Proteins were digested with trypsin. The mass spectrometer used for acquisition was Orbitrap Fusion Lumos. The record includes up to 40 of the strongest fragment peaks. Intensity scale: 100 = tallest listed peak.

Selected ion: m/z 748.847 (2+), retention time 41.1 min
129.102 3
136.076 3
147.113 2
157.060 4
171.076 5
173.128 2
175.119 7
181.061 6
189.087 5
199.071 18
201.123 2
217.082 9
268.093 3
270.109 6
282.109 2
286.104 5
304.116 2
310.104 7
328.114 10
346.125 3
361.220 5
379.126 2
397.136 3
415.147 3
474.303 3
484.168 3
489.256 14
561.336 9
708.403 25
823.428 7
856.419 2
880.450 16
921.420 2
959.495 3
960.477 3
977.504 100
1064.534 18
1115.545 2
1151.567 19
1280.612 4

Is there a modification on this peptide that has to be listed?
No, nothing to report.

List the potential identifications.
ESESSPGDFSLSVR (confident)

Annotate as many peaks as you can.
175.119: y1
361.220: y3
474.303: y4
561.336: y5
708.403: y6
823.428: y7
880.450: y8
977.504: y9
489.256: y9++
1064.534: y10
1151.567: y11
1280.612: y12
217.082: b2
346.125: b3
959.495: y9-H2O
960.477: y9-NH3
199.071: b2-H2O
328.114: b3-H2O
415.147: b4-H2O
189.087: a2
173.128: internal SL-CO
201.123: internal SL
270.109: internal PGD
286.104: internal SES-H2O
304.116: internal SES

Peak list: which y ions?
y1, y3, y4, y5, y6, y7, y8, y9, y10, y11 and y12.